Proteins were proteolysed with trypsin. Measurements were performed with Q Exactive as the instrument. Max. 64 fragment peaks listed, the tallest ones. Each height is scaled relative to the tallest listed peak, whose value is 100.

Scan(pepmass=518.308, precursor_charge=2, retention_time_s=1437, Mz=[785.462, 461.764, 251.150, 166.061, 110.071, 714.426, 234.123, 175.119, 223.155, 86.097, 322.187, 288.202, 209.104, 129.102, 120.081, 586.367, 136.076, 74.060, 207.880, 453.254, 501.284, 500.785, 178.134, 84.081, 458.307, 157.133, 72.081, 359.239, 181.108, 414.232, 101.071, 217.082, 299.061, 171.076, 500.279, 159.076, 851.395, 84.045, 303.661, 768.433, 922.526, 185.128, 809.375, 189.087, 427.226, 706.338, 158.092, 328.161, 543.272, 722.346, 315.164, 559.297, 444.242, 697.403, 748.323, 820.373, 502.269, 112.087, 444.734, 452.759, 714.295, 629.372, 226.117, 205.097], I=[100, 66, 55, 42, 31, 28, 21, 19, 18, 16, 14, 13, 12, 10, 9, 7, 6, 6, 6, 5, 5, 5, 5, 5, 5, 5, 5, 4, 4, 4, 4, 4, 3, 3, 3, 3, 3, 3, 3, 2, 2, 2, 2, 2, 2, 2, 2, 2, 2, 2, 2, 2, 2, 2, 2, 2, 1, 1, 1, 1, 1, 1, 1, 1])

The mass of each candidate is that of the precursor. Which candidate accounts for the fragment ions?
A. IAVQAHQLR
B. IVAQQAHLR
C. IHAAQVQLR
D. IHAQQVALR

Best fit: D
Totals of matched b and y ions: 5 for A, 4 for B, 8 for C and 11 for D.

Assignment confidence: 0.99
Peak annotations:
ion	m/z
immonium V	72.081
immonium Q-NH3	84.045
immonium L/I	86.097
immonium Q	101.071
immonium H	110.071
immonium R-NH3	112.087
internal AL-CO	157.133
y1-NH3	158.092
y1	175.119
internal HA-CO	181.108
internal AL	185.128
internal HA	209.104
a2	223.155
b2	251.150
y2	288.202
b3	322.187
internal AQQ	328.161
y3	359.239
internal AQQV	427.226
y8-NH3^2	453.254
y4	458.307
y8^2	461.764
y5	586.367
y6-NH3	697.403
y6	714.426
y7-NH3	768.433
y7	785.462
y8	922.526